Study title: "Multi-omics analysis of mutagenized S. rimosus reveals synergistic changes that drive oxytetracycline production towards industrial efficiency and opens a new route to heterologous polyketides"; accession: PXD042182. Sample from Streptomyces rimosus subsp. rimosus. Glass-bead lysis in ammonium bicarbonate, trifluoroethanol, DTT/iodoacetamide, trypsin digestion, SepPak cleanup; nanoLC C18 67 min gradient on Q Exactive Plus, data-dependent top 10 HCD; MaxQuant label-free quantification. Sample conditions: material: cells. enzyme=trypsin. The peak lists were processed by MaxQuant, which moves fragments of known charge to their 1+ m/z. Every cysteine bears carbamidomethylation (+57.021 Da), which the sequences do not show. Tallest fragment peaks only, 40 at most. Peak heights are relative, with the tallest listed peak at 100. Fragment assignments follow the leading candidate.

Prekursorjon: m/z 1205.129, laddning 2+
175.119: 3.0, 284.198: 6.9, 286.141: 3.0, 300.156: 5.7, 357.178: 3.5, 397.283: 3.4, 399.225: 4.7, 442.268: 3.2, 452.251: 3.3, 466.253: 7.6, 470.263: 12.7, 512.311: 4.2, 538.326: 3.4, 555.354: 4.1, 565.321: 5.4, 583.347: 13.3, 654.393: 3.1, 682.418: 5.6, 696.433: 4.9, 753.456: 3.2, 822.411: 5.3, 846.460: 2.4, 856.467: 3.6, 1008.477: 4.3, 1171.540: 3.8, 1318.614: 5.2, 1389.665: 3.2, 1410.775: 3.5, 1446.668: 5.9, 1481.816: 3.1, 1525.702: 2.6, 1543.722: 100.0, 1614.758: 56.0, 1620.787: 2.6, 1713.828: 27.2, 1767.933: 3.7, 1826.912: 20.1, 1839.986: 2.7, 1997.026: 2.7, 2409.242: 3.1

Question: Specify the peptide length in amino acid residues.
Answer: 23 residues.

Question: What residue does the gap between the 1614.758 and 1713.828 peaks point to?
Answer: Taking the difference yields 99.070, in agreement with valine (V), residue mass 99.068.

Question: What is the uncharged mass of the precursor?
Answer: Mass (neutral) 2408.243 Da, computed as (m/z − 1.00728) × 2.

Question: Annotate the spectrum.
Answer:
175.119 → y1
284.198 → internal LGI
286.141 → internal DLG
300.156 → b3
357.178 → internal ADLG
397.283 → internal LGIL
399.225 → internal DLGI
442.268 → a5
452.251 → b5-H2O
470.263 → b5
555.354 → a6
583.347 → b6
696.433 → b7
822.411 → y7
1008.477 → y9
1171.540 → y10
1318.614 → y11
1446.668 → y13
1525.702 → y14-H2O
1543.722 → y14
1614.758 → y15
1713.828 → y16
1826.912 → y17
1997.026 → y19
2409.242 → p

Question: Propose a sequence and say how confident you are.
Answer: LADLGILVAPGAFYGEAGEQYVR (almost certain, 99%)

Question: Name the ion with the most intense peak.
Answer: m/z 1543.722 is assigned as y14, that is, the last 14 residues (PGAFYGEAGEQYVR), charge 1+.

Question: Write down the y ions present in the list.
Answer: y1, y7, y9, y10, y11, y13, y14, y15, y16, y17 and y19.